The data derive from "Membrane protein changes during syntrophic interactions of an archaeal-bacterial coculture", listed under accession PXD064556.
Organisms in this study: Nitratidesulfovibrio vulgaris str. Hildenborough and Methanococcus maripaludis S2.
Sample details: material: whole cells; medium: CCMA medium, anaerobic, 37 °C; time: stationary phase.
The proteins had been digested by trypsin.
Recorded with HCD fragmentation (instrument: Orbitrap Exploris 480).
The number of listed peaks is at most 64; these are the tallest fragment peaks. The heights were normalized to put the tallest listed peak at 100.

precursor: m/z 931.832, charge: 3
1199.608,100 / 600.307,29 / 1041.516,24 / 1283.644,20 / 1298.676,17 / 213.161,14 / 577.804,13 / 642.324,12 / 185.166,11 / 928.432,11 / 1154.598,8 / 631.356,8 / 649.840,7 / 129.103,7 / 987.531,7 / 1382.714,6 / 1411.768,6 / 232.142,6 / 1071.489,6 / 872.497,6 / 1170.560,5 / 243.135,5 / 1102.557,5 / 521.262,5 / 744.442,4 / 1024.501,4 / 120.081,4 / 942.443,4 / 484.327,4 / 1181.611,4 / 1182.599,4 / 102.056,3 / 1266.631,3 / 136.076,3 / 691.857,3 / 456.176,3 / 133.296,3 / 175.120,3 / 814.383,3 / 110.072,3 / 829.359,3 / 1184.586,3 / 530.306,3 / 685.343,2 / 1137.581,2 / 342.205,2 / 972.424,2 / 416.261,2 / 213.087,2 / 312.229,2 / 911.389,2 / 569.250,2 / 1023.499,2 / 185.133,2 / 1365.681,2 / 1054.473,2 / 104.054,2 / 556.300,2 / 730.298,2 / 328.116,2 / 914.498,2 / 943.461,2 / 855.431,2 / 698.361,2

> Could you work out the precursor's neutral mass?
Take the m/z, subtract 1.00728, multiply what remains by 3, and you get 2792.474 Da.

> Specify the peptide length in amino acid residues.
The peptide has 25 residues.

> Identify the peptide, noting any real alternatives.
IVVDEEENLLEVIVPDDQLTNAIGR (0.99)

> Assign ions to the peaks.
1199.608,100 y11 / 600.307,29 y11(2+) / 1041.516,24 b9 / 1283.644,20 b11 / 1298.676,17 y12 / 213.161,14 b2 / 577.804,13 ? / 642.324,12 ? / 185.166,11 a2 / 928.432,11 b8 / 1154.598,8 b10 / 631.356,8 y6 / 649.840,7 y12(2+) / 129.103,7 ? / 987.531,7 y9 / 1382.714,6 b12 / 1411.768,6 y13 / 232.142,6 y2 / 1071.489,6 ? / 872.497,6 y8 / 1170.560,5 ? / 243.135,5 int LE / 1102.557,5 y10 / 521.262,5 ? / 744.442,4 y7 / 1024.501,4 ? / 120.081,4 ? / 942.443,4 ? / 484.327,4 ? / 1181.611,4 ? / 1182.599,4 ? / 102.056,3 imm(E) / 1266.631,3 ? / 136.076,3 ? / 691.857,3 ? / 456.176,3 int PDDQ / 133.296,3 ? / 175.120,3 y1 / 814.383,3 b7 / 110.072,3 ? / 829.359,3 ? / 1184.586,3 ? / 530.306,3 y5 / 685.343,2 b6 / 1137.581,2 b10-NH3 / 342.205,2 int LEV / 972.424,2 ? / 416.261,2 y4 / 213.087,2 int PD / 312.229,2 b3 / 911.389,2 ? / 569.250,2 ? / 1023.499,2 b9-H2O / 185.133,2 ? / 1365.681,2 b12-NH3 / 1054.473,2 ? / 104.054,2 ? / 556.300,2 b5 / 730.298,2 ? / 328.116,2 int PDD / 914.498,2 ? / 943.461,2 ? / 855.431,2 ? / 698.361,2 ?

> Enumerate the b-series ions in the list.
b2, b3, b5, b6, b7, b8, b9, b10, b11 and b12.

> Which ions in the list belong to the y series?
y1, y2, y4, y5, y6, y7, y8, y9, y10, y11, y12 and y13.

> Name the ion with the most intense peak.
The peak at m/z 1199.608 is the ion y11, which here means the last 11 residues (PDDQLTNAIGR), charge 1+.

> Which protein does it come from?
Transcription termination/antitermination protein NusA (nusA, Q72EQ9, Nitratidesulfovibrio vulgaris), residues 299 to 323.